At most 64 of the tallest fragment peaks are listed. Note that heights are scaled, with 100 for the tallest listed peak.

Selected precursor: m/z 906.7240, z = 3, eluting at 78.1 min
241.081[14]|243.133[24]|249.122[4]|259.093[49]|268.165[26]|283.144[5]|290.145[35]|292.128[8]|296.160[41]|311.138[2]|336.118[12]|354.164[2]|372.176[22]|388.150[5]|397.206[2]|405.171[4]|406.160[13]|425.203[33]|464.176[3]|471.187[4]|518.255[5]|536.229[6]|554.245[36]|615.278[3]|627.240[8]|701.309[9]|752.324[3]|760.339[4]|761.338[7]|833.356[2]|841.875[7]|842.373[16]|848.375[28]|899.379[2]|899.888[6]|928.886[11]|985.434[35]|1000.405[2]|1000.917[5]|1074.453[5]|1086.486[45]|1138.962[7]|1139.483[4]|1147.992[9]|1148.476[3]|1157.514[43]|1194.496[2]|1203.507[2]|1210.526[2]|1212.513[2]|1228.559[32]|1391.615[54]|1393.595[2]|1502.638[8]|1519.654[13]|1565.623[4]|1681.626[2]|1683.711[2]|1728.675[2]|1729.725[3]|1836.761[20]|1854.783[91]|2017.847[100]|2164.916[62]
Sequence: [Gln->pyro-Glu]-QAIEEFYGDYQYAATHSNELDDR
Certainty: near certain
PTMs: cyclisation to pyroglutamate on the N-terminus | Molecular formula: C119H164N30O44 | Calculated monoisotopic mass: 2717.1518 Da | Precursor mass error: -0.6 ppm | Intensity explained: 89% | Protein: Glutaminase GtaA (SMACR_06286, A0A8S8ZZ04) | Position in protein: 309-331 | Species: Sordaria macrospora
Identified fragments: EE-18 internal 241.081, IE internal 243.133, EE internal 259.093, a3 268.165, FY-28 internal 283.144, y2 290.145, YQ internal 292.128, b3 296.160, FY internal 311.138, YGD internal 336.118, IEE-18 internal 354.164, IEE internal 372.176, y3-17 388.150, a4 397.206, y3 405.171, EEF internal 406.160, b4 425.203, GDYQ internal 464.176, y4 518.255, b5-18 536.229, b5 554.245, b6 701.309, y13(2+) 760.339, y6 761.338, y14-17(2+) 833.356, y14(2+) 841.875, y7 848.375, y15(2+) 899.379, y8 985.434, y17-17(2+) 1000.917, y18-17(2+) 1074.453, y9 1086.486, y19-17(2+) 1138.962, y10 1157.514, y11 1228.559, y12 1391.615, y13-17 1502.638, y16-18 1836.761, y16 1854.783, y17 2017.847, y18 2164.916

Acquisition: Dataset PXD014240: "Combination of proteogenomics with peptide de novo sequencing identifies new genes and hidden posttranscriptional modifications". Organism(s): Sordaria macrospora. Recorded for this sample: strain: R19027 (wild type); genotype: wild type; genome: PRJNA391581; material: mycelium; time: 7 days; medium: BMM liquid medium; method: trypsin digestion, pH 8. Digestion: trypsin.